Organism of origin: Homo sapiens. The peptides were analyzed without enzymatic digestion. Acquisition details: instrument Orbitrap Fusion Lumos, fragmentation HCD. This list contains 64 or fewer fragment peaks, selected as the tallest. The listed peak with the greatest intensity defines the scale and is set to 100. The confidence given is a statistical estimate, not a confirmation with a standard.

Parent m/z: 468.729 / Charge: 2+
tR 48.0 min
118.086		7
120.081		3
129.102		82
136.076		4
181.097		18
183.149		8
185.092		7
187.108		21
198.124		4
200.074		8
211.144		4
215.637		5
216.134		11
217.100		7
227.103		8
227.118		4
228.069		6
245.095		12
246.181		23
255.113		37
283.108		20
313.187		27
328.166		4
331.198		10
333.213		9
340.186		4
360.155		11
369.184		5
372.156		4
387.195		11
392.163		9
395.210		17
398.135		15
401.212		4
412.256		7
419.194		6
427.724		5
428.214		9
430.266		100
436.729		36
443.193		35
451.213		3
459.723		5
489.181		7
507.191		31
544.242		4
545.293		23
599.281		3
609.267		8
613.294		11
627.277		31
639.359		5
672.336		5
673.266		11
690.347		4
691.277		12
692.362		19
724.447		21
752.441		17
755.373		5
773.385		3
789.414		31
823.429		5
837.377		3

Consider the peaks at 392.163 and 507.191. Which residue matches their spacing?
For a gap of 115.028, the match is aspartate (D), with residue mass 115.027.

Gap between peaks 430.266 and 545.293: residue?
The gap is 115.027, which matches aspartate (D), residue mass 115.027.

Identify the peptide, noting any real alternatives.
M(ox)PFDPSKV (prob. 0.99)

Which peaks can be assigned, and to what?
430.266  y4+
436.729  precursor-CH4SO++
443.193  b4-CH4SO+
627.277  b6-CH4SO+
789.414  y7+
507.191  b4+
313.187  internal PSK
246.181  y2+
545.293  y5+
692.362  y6+
181.097  b2-CH4SO+
395.210  y7++
691.277  b6+
245.095  b2+
673.266  b6-H2O+
360.155  internal PFD
392.163  b3+
333.213  y3+
428.214  internal DPSK
217.100  a2+
489.181  b4-H2O+
412.256  y4-H2O+
118.086  y1+
459.723  precursor-H2O++
755.373  b7-CH4SO+
672.336  internal PFDPSK
215.637  y4++
328.166  b3-CH4SO+
544.242  internal PFDPS
120.081  F immonium

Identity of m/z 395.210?
m/z 395.210 corresponds to y7++, i.e. the last 7 residues (PFDPSKV), charge 2+.